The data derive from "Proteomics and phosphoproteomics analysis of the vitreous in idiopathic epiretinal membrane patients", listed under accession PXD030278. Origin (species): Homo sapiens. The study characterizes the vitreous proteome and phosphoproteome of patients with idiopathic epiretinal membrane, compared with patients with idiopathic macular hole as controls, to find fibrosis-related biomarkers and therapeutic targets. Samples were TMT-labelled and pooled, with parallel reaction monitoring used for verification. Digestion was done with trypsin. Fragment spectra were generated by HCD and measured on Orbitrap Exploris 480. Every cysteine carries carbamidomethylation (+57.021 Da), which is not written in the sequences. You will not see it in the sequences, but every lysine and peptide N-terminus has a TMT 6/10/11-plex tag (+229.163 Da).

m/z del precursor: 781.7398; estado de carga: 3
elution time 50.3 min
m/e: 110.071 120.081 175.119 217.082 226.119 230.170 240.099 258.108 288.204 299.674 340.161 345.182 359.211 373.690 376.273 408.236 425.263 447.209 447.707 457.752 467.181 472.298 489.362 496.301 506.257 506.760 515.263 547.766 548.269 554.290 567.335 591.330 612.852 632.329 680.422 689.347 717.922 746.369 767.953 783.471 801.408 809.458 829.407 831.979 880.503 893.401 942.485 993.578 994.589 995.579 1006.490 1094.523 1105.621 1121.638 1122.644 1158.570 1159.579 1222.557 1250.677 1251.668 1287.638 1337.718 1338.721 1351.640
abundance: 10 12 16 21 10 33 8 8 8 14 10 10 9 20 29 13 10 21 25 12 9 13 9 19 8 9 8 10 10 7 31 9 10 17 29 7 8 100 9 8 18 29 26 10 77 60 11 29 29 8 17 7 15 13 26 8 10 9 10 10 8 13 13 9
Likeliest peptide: ELCGGM(ox)ISEQIAQ(deam)LAAHLR, probability 99%
Elemental formula: C96[13C]4H168N27[15N]O32S2
Precursor mass error: +2.1 ppm
Matched intensity: 64%
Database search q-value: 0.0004
Source protein: Collagen alpha-3(IX) chain (COL9A3, Q14050)
Protein's organism: Homo sapiens
Residues the ladder does not order: none
What each peak is: 746.37 (b5), 880.50 (y8), 893.40 (b6), 230.17 (intact tag), 567.34 (y5), 994.59 (y9 M+1), 809.46 (y7), 993.58 (y9), 680.42 (y6), 829.41 (b6-CH4SO), 217.08 (internal SE), 496.30 (y4), 1006.49 (b7), 632.33 (b3), 175.12 (y1), 408.24 (y3-NH3), 1338.72 (y12 M+1), 1121.64 (y10), 1337.72 (y12), 472.30 (b2), 942.49 (b7-CH4SO), 425.26 (y3), 1250.68 (y11), 110.07 (immonium H), 1159.58 (b9-CH4SO M+1), 359.21 (b1), 1222.56 (b9), 288.20 (y2), 1158.57 (b9-CH4SO), 258.11 (internal EQ), 240.10 (internal EQ-H2O), 689.35 (b4)